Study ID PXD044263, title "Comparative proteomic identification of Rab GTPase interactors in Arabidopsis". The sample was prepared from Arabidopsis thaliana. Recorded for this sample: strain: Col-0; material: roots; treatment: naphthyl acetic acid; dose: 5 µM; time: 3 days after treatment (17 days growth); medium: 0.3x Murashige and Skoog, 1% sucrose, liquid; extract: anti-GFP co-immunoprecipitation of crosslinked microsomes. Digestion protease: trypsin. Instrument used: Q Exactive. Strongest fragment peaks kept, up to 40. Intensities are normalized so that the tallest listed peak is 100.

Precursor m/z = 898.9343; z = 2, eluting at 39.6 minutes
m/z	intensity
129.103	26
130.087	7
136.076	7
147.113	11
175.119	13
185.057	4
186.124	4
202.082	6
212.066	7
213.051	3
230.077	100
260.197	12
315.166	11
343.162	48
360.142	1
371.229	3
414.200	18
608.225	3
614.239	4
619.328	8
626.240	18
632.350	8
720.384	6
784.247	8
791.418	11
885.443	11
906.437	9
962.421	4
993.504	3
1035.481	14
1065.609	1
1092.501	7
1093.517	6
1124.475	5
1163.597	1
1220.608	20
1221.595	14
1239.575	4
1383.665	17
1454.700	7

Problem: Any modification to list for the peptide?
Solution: Nope.

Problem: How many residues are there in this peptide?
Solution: Length: 16 residues.

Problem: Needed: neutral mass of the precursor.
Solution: In daltons, 1795.854, from (m/z − 1.00728) × 2.

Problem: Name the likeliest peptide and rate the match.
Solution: DNIAYGKEDATTEEIK (confidence 0.99)

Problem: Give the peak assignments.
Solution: 230.077 = b2+, 343.162 = b3+, 129.103 = y1-H2O+, 1220.608 = y11+, 414.200 = b4+, 1383.665 = y12+, 1035.481 = y9+, 260.197 = y2+, 147.113 = y1+, 791.418 = y7+, 315.166 = a3+, 906.437 = y8+, 619.328 = y5+, 212.066 = b2-H2O+, 130.087 = y1-NH3+, 1454.700 = y13+, 136.076 = immonium Y, 720.384 = y6+, 202.082 = a2+, 186.124 = internal GK, 371.229 = y3-H2O+, 213.051 = b2-NH3+, 1163.597 = y10+, 360.142 = internal TEE

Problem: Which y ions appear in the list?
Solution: y1, y2, y5, y6, y7, y8, y9, y10, y11, y12 and y13.